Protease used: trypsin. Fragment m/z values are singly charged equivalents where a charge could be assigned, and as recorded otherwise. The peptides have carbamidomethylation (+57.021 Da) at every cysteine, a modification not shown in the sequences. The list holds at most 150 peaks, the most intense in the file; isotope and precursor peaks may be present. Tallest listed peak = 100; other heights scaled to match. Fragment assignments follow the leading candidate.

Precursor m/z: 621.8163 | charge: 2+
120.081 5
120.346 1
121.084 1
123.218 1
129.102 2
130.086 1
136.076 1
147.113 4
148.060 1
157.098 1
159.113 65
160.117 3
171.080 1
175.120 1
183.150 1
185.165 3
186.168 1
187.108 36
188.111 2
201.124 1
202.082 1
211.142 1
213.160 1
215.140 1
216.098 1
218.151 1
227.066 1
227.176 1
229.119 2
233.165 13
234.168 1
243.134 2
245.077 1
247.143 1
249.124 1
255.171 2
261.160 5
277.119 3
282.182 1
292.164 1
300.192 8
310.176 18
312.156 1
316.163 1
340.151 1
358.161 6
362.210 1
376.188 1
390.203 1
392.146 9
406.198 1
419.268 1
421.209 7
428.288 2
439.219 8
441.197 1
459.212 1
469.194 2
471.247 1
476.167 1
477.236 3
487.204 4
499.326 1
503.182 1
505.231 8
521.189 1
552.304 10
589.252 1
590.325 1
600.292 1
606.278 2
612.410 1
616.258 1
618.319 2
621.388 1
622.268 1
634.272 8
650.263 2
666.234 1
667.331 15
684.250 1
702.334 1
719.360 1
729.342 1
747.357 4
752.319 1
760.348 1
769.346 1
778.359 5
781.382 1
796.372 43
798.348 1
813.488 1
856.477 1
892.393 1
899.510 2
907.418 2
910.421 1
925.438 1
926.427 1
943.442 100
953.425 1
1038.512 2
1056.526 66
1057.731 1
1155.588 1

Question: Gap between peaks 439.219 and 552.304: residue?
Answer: Subtraction gives 113.085, which matches the residue mass of leucine or isoleucine (L/I) (113.084).

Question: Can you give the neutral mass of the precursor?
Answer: The m/z less the proton mass (1.00728), all multiplied by 2, is 1241.618 Da.

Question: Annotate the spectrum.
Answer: 147.11 is y1 | 310.18 is y2 | 439.22 is y3 | 552.30 is y4 | 667.33 is y5 | 796.37 is y6 | 943.44 is y7 | 1056.53 is y8 | 1155.59 is y9 | 187.11 is b2 | 300.19 is b3 | 129.10 is y1-H2O | 130.09 is y1-NH3 | 292.16 is y2-H2O | 421.21 is y3-H2O | 778.36 is y6-H2O | 925.44 is y7-H2O | 1038.51 is y8-H2O | 282.18 is b3-H2O | 159.11 is a2 | 185.17 is internal VI-CO | 201.12 is internal DL-CO | 213.16 is internal VI | 215.14 is internal LE-CO | 227.07 is internal ED-H2O | 229.12 is internal DL | 233.17 is internal IF-CO | 243.13 is internal LE | 245.08 is internal ED | 249.12 is internal FE-CO | 261.16 is internal IF | 277.12 is internal FE | 340.15 is internal EDL-H2O | 358.16 is internal EDL | 390.20 is internal IFE | 392.15 is internal FED | 406.20 is internal LEY | 487.20 is internal EDLE | 505.23 is internal IFED | 120.08 is imm(F) | 136.08 is imm(Y) | 121.08 is imm(F) isotope | 160.12 is a2 isotope | 186.17 is internal VI-CO isotope | 188.11 is b2 isotope | 234.17 is internal IF-CO isotope

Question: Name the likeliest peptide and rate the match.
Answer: SVIFEDLEYK
Est. probability: 99%
Also possible: -